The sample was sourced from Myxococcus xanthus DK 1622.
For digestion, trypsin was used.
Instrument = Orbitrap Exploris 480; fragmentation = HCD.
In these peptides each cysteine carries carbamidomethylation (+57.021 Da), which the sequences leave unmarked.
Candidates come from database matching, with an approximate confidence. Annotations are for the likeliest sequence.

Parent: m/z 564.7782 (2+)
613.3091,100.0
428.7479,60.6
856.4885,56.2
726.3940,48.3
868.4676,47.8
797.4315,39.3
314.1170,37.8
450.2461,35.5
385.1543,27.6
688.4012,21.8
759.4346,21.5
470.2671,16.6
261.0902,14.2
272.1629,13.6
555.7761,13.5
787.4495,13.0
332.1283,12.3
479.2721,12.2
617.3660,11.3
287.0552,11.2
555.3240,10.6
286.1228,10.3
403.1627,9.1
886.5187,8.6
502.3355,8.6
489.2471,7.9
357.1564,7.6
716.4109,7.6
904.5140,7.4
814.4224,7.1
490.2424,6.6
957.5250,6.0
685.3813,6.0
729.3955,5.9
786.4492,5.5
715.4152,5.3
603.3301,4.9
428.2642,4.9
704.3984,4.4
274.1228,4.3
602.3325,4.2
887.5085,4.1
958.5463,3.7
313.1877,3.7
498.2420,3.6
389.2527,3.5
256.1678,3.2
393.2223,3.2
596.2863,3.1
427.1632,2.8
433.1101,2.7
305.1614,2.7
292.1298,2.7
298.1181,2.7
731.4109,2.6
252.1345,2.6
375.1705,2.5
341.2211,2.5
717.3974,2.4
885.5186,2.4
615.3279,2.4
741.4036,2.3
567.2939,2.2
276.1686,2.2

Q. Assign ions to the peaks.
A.
y5	613.31
y6	726.39
y8	868.47
y7	797.43
b3-18	314.12
y4	450.25
b4-18	385.15
b2	261.09
p-18^2	555.78
b3	332.13
b4	403.16
int MAA	274.12
b5-18	498.24
int AAI	256.17
y3	393.22
y5-17	596.29
y2-17	305.16
int YGA	292.13
a4	375.17

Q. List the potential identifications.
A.
1. EMAAIYGAFR | 99%

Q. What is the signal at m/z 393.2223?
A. For m/z 393.2223, the assignment is y3: the last 3 residues (AFR), charge 1+.

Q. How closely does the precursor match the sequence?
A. A theoretical m/z of 564.7790 puts the error at -1.3 ppm.

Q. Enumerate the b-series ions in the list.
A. b2, b3 and b4.

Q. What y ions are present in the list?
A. y3, y4, y5, y6, y7 and y8.